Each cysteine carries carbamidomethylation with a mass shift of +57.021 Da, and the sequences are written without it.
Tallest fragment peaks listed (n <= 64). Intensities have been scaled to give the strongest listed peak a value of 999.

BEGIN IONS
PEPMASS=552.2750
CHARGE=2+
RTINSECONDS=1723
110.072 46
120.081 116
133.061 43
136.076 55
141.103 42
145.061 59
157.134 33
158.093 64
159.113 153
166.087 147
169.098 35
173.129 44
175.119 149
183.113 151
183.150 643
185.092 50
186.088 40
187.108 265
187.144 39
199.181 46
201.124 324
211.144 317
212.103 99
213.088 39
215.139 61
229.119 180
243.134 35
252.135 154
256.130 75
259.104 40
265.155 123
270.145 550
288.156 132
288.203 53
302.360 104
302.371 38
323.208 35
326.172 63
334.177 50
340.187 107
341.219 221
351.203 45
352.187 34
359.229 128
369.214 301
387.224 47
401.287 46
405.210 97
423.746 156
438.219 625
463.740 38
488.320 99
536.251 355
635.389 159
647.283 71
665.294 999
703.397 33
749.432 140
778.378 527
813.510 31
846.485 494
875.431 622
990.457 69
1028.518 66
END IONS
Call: LDPLEMTER (confident, 99%)
PTMs: none
Error: +2.3 ppm
Share of listed intensity explained: 53%
Bond coverage: 7 of 8
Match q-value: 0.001
Residues whose order the peaks leave open: T7-E8
Fragment assignments: {"y1-NH3": 158.093, "y1": 175.119, "internal-PL-CO": 183.150, "internal-DP-CO": 185.092, "a2": 201.124, "internal-PL": 211.144, "internal-DP": 213.088, "internal-LE-CO": 215.139, "b2": 229.119, "internal-LE": 243.134, "b3": 326.172, "internal-PLE": 340.187, "y3": 405.210, "y7²⁺": 438.219, "y4": 536.251, "y5-H2O": 647.283, "y5": 665.294, "y6": 778.378, "y7": 875.431, "y8": 990.457}

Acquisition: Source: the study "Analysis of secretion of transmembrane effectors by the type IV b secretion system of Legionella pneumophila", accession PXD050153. Sample species: Legionella pneumophila. The sample was digested using trypsin. Instrument used: Q Exactive. Fragmentation used: HCD.